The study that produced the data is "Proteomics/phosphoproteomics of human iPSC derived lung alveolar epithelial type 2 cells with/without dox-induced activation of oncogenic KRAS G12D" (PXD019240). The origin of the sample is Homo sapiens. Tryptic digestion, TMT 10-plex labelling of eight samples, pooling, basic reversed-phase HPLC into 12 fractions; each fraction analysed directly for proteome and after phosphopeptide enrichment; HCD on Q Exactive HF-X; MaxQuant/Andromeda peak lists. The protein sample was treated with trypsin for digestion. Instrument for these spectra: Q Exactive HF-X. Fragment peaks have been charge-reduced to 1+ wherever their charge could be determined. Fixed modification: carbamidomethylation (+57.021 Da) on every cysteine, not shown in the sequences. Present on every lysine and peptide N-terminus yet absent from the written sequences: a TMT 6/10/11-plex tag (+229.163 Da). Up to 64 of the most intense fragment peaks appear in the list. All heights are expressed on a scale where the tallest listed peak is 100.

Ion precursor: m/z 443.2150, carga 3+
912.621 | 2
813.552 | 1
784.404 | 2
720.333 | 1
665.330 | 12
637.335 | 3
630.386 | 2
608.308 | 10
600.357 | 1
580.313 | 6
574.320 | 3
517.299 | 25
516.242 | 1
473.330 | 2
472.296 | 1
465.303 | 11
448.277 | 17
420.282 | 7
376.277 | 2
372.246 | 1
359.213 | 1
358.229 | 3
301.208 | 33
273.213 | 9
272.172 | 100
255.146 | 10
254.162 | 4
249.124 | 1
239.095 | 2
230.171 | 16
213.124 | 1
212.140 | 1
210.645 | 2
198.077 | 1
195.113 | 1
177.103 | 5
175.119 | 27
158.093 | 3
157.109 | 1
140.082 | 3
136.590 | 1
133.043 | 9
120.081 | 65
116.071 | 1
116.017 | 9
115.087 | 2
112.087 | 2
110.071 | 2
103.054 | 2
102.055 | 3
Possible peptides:
1. AFCGFEDPR (99%)
Mods: only the fixed ones
Calculated monoisotopic mass: 1326.6230 Da
Error: +0.2 ppm
Share of listed intensity explained: 79%
Backbone bonds with an ion: 7 of 8
Taxon: Homo sapiens
Annotated peaks:
| m/z | ion |
|---|---|
| 272.172 | y_2 |
| 120.081 | immonium F |
| 301.208 | b_1 |
| 175.119 | y_1 |
| 448.277 | b_2 |
| 230.171 | intact tag |
| 665.330 | b_4 |
| 255.146 | y_2-NH3 |
| 608.308 | b_3 |
| 273.213 | a_1 |
| 133.043 | immonium C(cam) |
| 420.282 | a_2 |
| 580.313 | a_3 |
| 254.162 | y_2-H2O |
| 158.093 | y_1-NH3 |
| 637.335 | a_4 |
| 102.055 | immonium E |
| 112.087 | immonium R-NH3 |
| 516.242 | y_4 |
| 157.109 | y_1-H2O |
| 720.333 | y_6 |
| 136.590 | y_2^2 |